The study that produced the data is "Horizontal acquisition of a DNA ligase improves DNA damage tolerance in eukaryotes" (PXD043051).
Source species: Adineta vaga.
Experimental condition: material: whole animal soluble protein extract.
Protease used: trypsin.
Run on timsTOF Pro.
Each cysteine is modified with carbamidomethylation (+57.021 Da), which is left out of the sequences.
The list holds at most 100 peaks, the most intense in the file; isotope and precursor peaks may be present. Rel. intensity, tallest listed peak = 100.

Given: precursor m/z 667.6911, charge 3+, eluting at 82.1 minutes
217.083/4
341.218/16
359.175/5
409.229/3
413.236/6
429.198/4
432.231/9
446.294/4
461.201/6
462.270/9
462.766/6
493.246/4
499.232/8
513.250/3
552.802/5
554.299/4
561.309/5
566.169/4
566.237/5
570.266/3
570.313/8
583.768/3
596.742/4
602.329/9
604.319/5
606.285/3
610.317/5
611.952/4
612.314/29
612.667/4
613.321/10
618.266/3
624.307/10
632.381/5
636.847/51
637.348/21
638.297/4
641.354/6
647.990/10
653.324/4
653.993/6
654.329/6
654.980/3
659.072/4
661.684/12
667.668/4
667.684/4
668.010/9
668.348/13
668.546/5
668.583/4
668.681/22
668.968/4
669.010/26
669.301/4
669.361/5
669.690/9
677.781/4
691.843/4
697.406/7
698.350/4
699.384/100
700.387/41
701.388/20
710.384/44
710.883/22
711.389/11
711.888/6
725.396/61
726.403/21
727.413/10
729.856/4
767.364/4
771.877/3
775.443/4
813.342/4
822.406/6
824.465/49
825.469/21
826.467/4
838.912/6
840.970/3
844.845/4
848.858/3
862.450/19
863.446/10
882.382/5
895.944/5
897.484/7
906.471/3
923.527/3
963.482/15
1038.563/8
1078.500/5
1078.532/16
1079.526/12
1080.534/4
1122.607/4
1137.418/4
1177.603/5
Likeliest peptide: FHVDIIVVDTYPFNPPK (0.99)
Modified residues: none | Chemical formula: C97H141N21O25 | Observed mass: 2000.051 Da | Residues whose order the peaks leave open: F1-D4, F13-N14, P15-K17
Peak annotations: 217.083: internal DT, 341.218: y3, 462.270: b8²⁺, 499.232: b4, 561.309: b10-H2O²⁺, 570.313: b10²⁺, 602.329: y5, 612.314: b5, 613.321: b5 13C, 661.684: p-H2O³⁺, 667.684: p³⁺, 697.406: a6, 699.384: y6, 700.387: y6 13C, 701.388: y6 13C2, 725.396: b6, 726.403: b6 13C, 727.413: b6 13C2, 822.406: b14-NH3²⁺, 824.465: b7, 825.469: b7 13C, 826.467: b7 13C2, 862.450: y7, 863.446: y7 13C, 923.527: b8, 963.482: y8, 1038.563: b9, 1078.532: y9, 1079.526: y9 13C, 1080.534: y9 13C2, 1177.603: y10